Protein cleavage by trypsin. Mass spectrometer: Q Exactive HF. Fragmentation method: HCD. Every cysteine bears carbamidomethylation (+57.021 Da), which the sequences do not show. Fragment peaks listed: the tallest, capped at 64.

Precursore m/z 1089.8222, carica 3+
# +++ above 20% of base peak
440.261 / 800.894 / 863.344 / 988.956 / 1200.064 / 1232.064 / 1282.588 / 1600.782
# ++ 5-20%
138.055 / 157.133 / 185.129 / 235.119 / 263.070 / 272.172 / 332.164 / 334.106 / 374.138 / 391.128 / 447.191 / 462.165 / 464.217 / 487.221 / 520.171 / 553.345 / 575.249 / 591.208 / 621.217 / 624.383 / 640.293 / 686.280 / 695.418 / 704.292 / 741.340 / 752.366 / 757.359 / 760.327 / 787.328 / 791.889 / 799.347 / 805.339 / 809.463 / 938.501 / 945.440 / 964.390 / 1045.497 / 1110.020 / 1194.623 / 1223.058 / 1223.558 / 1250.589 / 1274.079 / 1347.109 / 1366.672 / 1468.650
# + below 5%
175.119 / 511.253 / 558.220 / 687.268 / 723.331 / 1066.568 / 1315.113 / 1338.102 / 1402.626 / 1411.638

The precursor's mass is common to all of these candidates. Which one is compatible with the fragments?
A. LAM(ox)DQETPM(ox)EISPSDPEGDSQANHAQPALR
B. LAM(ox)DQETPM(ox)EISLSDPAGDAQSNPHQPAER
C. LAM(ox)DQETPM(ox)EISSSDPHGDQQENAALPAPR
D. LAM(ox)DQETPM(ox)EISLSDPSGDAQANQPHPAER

Option C, LAM(ox)DQETPM(ox)EISSSDPHGDQQENAALPAPR. Counting the matched b and y ions gives 15 for A, 15 for B, 28 for C and 15 for D.

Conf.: 0.99
Fragment ions: a2 = 157.13, y1 = 175.12, b2 = 185.13, int(PH) = 235.12, int(M(ox)D) = 263.07, y2 = 272.17, b3 = 332.16, int(AM(ox)D) = 334.11, int(PM(ox)E) = 374.14, int(M(ox)DQ) = 391.13, y4 = 440.26, b4 = 447.19, int(AM(ox)DQ) = 462.17, int(PM(ox)EI) = 487.22, b5-CH4SO = 511.25, int(M(ox)DQE) = 520.17, y5 = 553.35, b5-NH3 = 558.22, b5 = 575.25, y6 = 624.38, b6-CH4SO = 640.29, b6-H2O = 686.28, b6-NH3 = 687.27, y7 = 695.42, b6 = 704.29, b7-CH4SO = 741.34, y14(2+) = 752.37, b7-H2O = 787.33, y15-H2O(2+) = 791.89, y15(2+) = 800.89, b7 = 805.34, y8 = 809.46, y9 = 938.50, y18(2+) = 945.44, y19(2+) = 988.96, y20(2+) = 1045.50, y10 = 1066.57, y21(2+) = 1110.02, y11 = 1194.62, y23-CH4SO(2+) = 1200.06, y23-H2O(2+) = 1223.06, y23-NH3(2+) = 1223.56, y23(2+) = 1232.06, y24-CH4SO(2+) = 1250.59, y24-NH3(2+) = 1274.08, y24(2+) = 1282.59, y25-CH4SO(2+) = 1315.11, y25-H2O(2+) = 1338.10, y25(2+) = 1347.11, y13 = 1366.67, y26-NH3(2+) = 1402.63, y27(2+) = 1468.65, y15 = 1600.78